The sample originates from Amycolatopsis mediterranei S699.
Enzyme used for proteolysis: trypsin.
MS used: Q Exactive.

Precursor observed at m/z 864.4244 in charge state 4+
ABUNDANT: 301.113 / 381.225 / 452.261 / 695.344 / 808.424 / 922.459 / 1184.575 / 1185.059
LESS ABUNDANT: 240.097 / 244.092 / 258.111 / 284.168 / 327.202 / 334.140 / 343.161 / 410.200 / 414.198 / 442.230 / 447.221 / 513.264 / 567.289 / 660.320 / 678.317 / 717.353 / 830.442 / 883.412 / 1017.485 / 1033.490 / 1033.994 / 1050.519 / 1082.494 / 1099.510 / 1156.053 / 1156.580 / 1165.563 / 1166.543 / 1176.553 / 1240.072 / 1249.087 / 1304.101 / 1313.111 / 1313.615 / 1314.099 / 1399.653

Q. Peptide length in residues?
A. Its length is 31 residues.

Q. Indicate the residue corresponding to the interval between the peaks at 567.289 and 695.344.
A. The distance between the peaks is 128.055, which fits the residue mass of glutamine (Q), 128.059.

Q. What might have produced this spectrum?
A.
1. VLNDAFGIEQGLMTTVHAYTQDQNLQDAPHK 99%

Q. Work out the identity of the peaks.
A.
  244.092 int(QD)
  284.168 y_2
  301.113 int(NDA)
  327.202 b_3
  334.140 int(DAF)
  343.161 int(LND)
  381.225 y_3
  414.198 int(LNDA)
  442.230 b_4
  447.221 int(FGIE)
  452.261 y_4
  513.264 b_5
  567.289 y_5
  678.317 y_6-NH3
  695.344 y_6
  717.353 b_7
  808.424 y_7
  830.442 b_8
  883.412 y_15 2+
  922.459 y_8
  1033.490 y_9-NH3
  1033.994 y_18 2+
  1050.519 y_9
  1099.510 y_19 2+
  1156.053 y_20 2+
  1165.563 y_10
  1184.575 y_21 2+
  1240.072 y_22-NH3 2+
  1304.101 y_23-H2O 2+
  1313.111 y_23 2+
  1313.615 y_23 2+ M+1

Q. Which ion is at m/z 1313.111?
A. m/z 1313.111 represents y_23 2+, namely the last 23 residues (EQGLMTTVHAYTQDQNLQDAPHK), charge 2+.